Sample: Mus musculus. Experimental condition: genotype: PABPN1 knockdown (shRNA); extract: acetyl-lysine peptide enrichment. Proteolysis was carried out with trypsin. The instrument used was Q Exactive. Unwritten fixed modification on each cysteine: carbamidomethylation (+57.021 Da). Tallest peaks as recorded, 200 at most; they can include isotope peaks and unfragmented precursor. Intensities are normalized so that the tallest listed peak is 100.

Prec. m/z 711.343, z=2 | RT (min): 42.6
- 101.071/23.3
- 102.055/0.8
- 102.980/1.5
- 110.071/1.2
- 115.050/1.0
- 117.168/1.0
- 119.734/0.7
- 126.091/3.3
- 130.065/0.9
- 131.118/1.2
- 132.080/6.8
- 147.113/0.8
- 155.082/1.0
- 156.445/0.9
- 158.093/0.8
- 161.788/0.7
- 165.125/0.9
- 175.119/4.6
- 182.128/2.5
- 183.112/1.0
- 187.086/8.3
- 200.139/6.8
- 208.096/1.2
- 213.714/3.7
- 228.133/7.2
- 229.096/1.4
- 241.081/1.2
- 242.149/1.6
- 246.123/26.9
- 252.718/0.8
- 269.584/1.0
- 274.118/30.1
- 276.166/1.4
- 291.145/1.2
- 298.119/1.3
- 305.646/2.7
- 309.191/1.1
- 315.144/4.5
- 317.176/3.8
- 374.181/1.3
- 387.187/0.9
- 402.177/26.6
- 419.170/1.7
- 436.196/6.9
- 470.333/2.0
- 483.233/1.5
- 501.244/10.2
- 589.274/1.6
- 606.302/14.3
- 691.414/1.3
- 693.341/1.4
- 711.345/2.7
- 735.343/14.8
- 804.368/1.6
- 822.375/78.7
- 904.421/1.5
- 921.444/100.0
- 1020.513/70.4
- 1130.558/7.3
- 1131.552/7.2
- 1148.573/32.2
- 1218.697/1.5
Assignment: SWQVVSEK[Acetyl]CTR
Est. probability: 99%
Close rivals: none in contention
Theoretical neutral mass: 1420.6769 Da
Explained intensity: 90%
Bonds covered: 9 of 10
From protein: Titin (Ttn, A2ASS6)
Location: 30283-30293
Organism: Mus musculus
Order not fixed by the main ion series: S1-W2
Matched peaks: 175.119: y1+, 276.166: y2+, 436.196: y3+, 606.302: y4+, 735.343: y5+, 822.375: y6+, 921.444: y7+, 1020.513: y8+, 1148.573: y9+, 274.118: b2+, 402.177: b3+, 501.244: b4+, 158.093: y1-NH3+, 419.170: y3-NH3+, 589.274: y4-NH3+, 804.368: y6-H2O+, 904.421: y7-NH3+, 1130.558: y9-H2O+, 483.233: b4-H2O+, 246.123: a2+, 374.181: a3+, 711.345: prec++, 200.139: int QV-CO, 228.133: int QV, 315.144: int WQ, 387.187: int SEK[Acetyl], 101.071: imm Q, 102.055: imm E, 126.091: imm K(ac)-NH3, 1131.552: y9-H2O+ iso1